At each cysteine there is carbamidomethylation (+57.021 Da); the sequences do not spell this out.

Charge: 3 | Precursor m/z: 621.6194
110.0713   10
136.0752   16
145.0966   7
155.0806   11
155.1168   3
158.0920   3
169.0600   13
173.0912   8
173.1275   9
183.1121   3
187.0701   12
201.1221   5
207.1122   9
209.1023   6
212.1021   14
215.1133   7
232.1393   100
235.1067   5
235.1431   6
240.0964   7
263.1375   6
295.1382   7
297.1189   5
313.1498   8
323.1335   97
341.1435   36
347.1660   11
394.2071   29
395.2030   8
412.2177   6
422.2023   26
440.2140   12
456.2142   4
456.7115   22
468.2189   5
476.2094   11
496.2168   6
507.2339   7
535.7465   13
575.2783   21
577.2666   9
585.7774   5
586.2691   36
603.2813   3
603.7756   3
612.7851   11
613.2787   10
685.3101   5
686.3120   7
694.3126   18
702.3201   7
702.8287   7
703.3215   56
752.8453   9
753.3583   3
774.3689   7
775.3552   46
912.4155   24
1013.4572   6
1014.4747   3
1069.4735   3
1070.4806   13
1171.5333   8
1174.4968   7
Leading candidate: EGATVYATGTHAQ(+0.98)VEDGR
Reliability: 0.99
Formula: C77H119N23O31
Mass error: -4.2 ppm
Backbone bonds with an ion: 12 of 17
Protein's organism: Homo sapiens
Observed mass: 1861.836 Da
Order not fixed by the main ion series: E1-G2, A3-T4, Y6-A7, A12-Q13, G17-R18
Fragment assignments:
- 232.1393: y2
- 703.3215: y13++
- 775.3552: y7
- 586.2691: y11++
- 341.1435: b4-H2O
- 912.4155: y8
- 456.7115: y8++
- 575.2783: y5
- 694.3126: y13-H2O++
- 136.0752: Imm-Y
- 535.7465: y10++
- 169.0600: b2-H2O
- 1070.4806: y10
- 440.2140: b5-H2O
- 187.0701: b2
- 476.2094: y4
- 155.0806: internal-AT-H2O
- 347.1660: y3
- 612.7851: y12-H2O++
- 613.2787: y12-NH3++
- 110.0713: Imm-H
- 173.1275: internal-TV-CO
- 577.2666: y11-H2O++
- 207.1122: internal-YA-CO
- 752.8453: y14++
- 1171.5333: y11
- 173.0912: internal-AT
- 145.0966: internal-AT-CO
- 686.3120: y6-H2O
- 215.1133: y2-NH3
- 240.0964: b3-H2O
- 507.2339: y9++
- 263.1375: internal-VY
- 1013.4572: y9
- 209.1023: internal-HA
- 235.1431: internal-VY-CO
- 235.1067: internal-YA
- 201.1221: internal-TV
- 183.1121: internal-TV-H2O
- 603.2813: b6-H2O
- 158.0920: y1-NH3

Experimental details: Sample species: Homo sapiens. Digestion: trypsin. The data were collected using HCD fragmentation.